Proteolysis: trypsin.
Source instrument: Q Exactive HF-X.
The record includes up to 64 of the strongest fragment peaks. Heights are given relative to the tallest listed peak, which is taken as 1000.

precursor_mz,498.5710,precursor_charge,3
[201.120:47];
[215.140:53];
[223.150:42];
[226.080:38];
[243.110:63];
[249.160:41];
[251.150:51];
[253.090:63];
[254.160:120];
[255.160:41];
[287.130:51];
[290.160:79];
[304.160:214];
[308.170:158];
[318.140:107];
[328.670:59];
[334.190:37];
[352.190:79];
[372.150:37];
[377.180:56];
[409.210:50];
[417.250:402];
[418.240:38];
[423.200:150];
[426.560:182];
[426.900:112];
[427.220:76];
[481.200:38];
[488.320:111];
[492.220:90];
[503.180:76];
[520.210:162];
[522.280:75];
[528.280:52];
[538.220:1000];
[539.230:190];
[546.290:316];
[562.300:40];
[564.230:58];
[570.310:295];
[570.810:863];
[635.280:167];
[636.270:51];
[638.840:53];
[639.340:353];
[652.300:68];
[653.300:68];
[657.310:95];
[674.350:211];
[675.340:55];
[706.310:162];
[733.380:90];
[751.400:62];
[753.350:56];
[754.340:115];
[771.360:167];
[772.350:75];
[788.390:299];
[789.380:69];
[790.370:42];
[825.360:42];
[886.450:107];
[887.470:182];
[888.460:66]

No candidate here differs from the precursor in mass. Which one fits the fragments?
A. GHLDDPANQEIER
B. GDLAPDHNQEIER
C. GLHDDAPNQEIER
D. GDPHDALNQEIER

Answer: A
Matched b and y ion counts: 12 for A, 7 for B, 10 for C and 7 for D.

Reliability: very high, 99%
Explained peaks: 304.160 y2; 417.250 y3; 546.290 y4; 674.350 y5; 788.390 y6; 308.170 b3; 423.200 b4; 538.220 b5; 635.280 b6; 318.140 b6++; 706.310 b7; 539.230 b10++; 287.130 y2-NH3; 528.280 y4-H2O; 657.310 y5-NH3; 328.670 y5-H2O++; 771.360 y6-NH3; 290.160 b3-H2O; 520.210 b5-H2O; 243.110 int(NQ); 251.150 int(HL); 372.150 int(NQE); 481.200 int(HLDD)